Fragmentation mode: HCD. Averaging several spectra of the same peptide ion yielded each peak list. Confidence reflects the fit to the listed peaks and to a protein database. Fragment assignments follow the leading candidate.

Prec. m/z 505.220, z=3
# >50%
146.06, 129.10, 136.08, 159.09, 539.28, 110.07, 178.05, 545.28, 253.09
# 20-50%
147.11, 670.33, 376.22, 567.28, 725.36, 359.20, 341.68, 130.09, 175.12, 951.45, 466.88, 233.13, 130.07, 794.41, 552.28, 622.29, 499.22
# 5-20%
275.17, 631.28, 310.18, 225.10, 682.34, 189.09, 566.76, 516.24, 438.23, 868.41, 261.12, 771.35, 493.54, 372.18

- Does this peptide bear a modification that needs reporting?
  Negative.

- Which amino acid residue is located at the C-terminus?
  Arginine [R].

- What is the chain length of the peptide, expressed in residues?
  It contains 12 residues.

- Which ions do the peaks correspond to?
  y1 (175.12), y3 (359.20), y4 (545.28), y5 (682.34), y5²⁺ (341.68), y7 (868.41), y8²⁺ (516.24), y9²⁺ (566.76), y10²⁺ (631.28), y11³⁺ (466.88), b2 (253.09), a2 (225.10), p-H2O³⁺ (499.22), H immonium (110.07), Y immonium (136.08), W immonium (159.09)

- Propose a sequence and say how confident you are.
  DHETYGEHWSPR [confident]